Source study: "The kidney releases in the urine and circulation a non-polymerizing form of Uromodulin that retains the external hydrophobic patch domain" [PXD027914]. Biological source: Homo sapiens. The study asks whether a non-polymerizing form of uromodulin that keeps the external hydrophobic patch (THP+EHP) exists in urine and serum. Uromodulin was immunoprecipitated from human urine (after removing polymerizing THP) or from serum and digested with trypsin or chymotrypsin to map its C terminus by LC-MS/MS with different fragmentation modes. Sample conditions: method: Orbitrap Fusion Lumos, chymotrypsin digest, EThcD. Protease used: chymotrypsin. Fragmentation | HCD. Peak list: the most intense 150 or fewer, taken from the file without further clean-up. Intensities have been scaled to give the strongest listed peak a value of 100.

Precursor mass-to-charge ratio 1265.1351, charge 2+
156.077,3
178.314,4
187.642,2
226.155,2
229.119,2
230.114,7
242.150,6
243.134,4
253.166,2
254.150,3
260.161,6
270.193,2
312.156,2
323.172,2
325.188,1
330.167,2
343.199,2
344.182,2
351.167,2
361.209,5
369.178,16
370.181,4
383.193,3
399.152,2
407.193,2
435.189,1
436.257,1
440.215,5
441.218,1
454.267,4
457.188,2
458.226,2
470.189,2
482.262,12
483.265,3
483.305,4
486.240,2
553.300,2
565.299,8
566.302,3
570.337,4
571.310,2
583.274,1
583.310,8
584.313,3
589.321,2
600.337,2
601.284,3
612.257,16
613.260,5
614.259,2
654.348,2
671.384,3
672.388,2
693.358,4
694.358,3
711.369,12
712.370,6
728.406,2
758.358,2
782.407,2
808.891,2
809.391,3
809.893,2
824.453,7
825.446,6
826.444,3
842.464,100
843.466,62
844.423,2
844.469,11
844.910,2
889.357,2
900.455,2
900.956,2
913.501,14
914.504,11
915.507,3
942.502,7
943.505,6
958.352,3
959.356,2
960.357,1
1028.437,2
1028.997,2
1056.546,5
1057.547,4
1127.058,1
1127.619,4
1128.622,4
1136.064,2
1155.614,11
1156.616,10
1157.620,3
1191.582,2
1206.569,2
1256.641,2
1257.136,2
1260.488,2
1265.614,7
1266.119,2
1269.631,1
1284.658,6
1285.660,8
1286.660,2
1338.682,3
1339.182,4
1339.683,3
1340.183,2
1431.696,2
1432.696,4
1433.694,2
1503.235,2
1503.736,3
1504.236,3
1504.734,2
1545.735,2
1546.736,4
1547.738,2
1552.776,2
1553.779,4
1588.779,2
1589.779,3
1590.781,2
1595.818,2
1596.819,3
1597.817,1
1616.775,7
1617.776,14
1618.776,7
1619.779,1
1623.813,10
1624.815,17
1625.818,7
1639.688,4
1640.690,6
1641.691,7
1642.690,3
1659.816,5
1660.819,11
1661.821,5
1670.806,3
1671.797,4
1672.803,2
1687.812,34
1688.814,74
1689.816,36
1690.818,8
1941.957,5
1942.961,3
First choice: LRNVSTGDVNVEM(+15.99)NAAPGVDLTQL, 0.99
Mods: oxidation on M13 | Elemental formula: C105H177N31O39S | Theoretical neutral mass: 2528.2541 Da | Matched intensity: 55% | Bonds covered: 16 of 23 | Neutral mass: 2528.256 Da | Peptide ends: one end was not made by the enzyme | Residues the ladder does not order: L1-R2, N3-V4, D8-V9, P17-V19, D20-L21, Q23-L24
Interpreted peaks: 842.464: y8; 843.466: y8 iso1; 1687.812: b16; 1624.815: b16-64 iso1; 369.178: internal PGVD; 913.501: y9; 482.262: internal PGVDL; 914.504: a9; 844.469: y8 iso2; 1155.614: b11; 1156.616: b11 iso1; 1623.813: b16-64; 583.310: internal PGVDLT; 1285.660: b12 iso1; 230.114: internal TQ; 1625.818: b16-64 iso2; 942.502: b9; 824.453: y8-18; 1616.775: b15; 260.161: y2; 242.150: y2-18; 1284.658: b12; 943.505: b9 iso1; 361.209: y3; 1659.816: a16; 1056.546: b10; 1127.619: a11; 243.134: y2-17; 1128.622: a11 iso1; 1057.547: b10 iso1; 483.305: b4; 370.181: internal PGVD iso1; 1553.779: b15-64 iso1; 1546.736: b14 iso1; 570.337: b5; 483.265: internal PGVDL iso1; 584.313: internal PGVDLT iso1; 254.150: internal PGV; 1157.620: b11 iso2; 915.507: a9 iso1; 1589.779: a15 iso1; 671.384: b6; 1552.776: b15-64; 1431.696: b13; 1286.660: b12 iso2; 1588.779: a15; 458.226: internal DLTQ; 589.321: y5; 1545.735: b14; 1547.738: b14 iso2; 229.119: internal VE; 270.193: b2; 808.891: b15(2+); 571.310: y5-18; 344.182: y3-17; 312.156: internal DLT-18; 1590.781: a15 iso2; 728.406: b7; 672.388: b6 iso1; 253.166: b2-17; 330.167: internal DLT; 343.199: y3-18; 325.188: internal APGV